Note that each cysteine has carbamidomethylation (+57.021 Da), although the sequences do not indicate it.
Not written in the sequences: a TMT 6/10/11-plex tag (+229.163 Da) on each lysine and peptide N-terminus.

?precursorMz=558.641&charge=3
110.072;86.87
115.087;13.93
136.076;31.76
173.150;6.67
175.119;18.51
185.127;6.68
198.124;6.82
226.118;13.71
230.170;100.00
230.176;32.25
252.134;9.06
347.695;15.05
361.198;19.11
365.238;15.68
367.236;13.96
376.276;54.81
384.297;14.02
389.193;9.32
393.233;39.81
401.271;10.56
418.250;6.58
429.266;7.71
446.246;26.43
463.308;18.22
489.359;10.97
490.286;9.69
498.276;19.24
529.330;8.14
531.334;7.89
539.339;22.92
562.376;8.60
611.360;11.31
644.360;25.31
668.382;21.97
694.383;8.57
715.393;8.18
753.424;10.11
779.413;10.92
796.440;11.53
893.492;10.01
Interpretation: YPPGHPQEYK
Confidence in the match: 0.99
Next best: none found
Chemical formula: C73[13C]8H118N16[15N]2O20 | Cleavages seen: 8 of 9 | Protein match: Anoctamin-6 (ANO6, Q4KMQ2) | Species: Homo sapiens
Identified fragments:
110.07: immonium H
136.08: immonium Y
198.12: int(PQ-CO)
226.12: int(PQ)
230.17: intact tag
252.13: int(PPG)
365.24: a1
376.28: y1
389.19: int(PPGH)
393.23: b1
490.29: b2
539.34: y2
644.36: b4
668.38: y3
779.41: y4-NH3
796.44: y4
893.49: y5

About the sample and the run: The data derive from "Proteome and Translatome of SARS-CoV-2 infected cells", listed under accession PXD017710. Origin (species): Homo sapiens. The sample: run type: fraction series; material: cells; fraction: 3. Digestion enzyme: trypsin. Acquisition: HCD on Q Exactive HF.